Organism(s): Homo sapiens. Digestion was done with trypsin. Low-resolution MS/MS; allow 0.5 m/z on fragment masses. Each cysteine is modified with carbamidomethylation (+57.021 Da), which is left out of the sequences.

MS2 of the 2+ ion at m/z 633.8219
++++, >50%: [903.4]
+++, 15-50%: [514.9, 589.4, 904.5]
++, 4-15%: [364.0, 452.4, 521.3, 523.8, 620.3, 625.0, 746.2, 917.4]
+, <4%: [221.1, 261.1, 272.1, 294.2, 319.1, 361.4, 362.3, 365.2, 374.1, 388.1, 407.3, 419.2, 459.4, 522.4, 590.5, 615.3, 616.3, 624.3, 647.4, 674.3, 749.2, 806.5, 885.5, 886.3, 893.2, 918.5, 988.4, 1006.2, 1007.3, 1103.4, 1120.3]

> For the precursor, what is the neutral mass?
1265.629 Da [(m/z − 1.00728) × 2].

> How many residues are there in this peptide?
The peptide has 11 residues.

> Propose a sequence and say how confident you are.
1. YGE[Methyl]PGEVFINK | high

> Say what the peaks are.
261.1: y_2+, 374.1: y_3+, 521.3: y_4+, 620.3: y_5+, 806.5: y_7+, 903.4: y_8+, 452.4: y_8++, 523.8: y_9++, 364.0: b_3+, 746.2: b_7+, 893.2: b_8+, 514.9: y_9-H2O++, 625.0: parent-H2O++, 365.2: b_3+ M+1, 522.4: y_4+ M+1, 904.5: y_8+ M+1

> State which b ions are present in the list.
b3, b7 and b8.

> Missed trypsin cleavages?
Zero missed sites.

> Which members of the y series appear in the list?
y2, y3, y4, y5, y7, y8 and y9.

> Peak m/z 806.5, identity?
The identity of the m/z 806.5 peak is y_7+: the last 7 residues (GEVFINK), charge 1+.